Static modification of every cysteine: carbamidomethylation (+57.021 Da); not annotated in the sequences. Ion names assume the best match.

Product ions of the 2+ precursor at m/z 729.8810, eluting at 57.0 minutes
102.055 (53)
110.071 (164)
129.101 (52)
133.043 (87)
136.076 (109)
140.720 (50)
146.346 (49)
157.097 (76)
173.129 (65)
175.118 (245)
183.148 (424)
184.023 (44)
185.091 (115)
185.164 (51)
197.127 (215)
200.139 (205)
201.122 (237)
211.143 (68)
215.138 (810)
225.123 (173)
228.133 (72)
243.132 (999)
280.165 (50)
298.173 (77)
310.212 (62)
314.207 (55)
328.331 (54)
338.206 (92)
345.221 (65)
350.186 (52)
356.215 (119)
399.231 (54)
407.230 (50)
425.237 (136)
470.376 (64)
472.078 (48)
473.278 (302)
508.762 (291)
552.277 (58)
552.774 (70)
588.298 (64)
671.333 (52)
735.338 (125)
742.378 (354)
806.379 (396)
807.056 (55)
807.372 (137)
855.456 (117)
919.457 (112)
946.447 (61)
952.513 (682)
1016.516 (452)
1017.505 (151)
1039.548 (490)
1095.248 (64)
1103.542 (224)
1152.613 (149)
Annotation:
b2	243.13
a2	215.14
y9-64	952.51
y10-64	1039.55
y9	1016.52
int PI-28	183.15
y7	806.38
y7-64	742.38
y4	473.28
y9^2	508.76
y1	175.12
int IS	201.12
y10	1103.54
b2-18	225.12
b4-18	425.24
y6	735.34
b3	356.22
y8-64	855.46
int SP	185.09
y8	919.46
b3-18	338.21
int ISP	298.17
int SP-28	157.10
y10^2 13C	552.77
int PI	211.14
int IS-28	173.13
y3	345.22
y5	588.30
y10^2	552.28
int LIS	314.21
a1	102.06
int ISP-18	280.17
Matches:
1) ELISPIAM(ox)DQGLR (prob. 99%)
Modified residues: oxidation on M8
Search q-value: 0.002
From protein: Elongation factor Tu (tufB, A0A0K2G9S8)
Termini: one end was not made by the enzyme
Order not fixed by the main ion series: E1-L2, G11-L12

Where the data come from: Source organism: Nitrospira moscoviensis. Conditions of this sample: run type: fraction series; strain: M-1; genome: NZ_CP011801.1; material: cells; medium: NOB mineral salts medium with nitrite; setting: membrane bioreactor, steady state; extract: soluble protein fraction, high pH reversed-phase fractionated; fraction: high pH fraction 5. Digestion of the proteins employed trypsin. Instrument for these spectra: Q Exactive.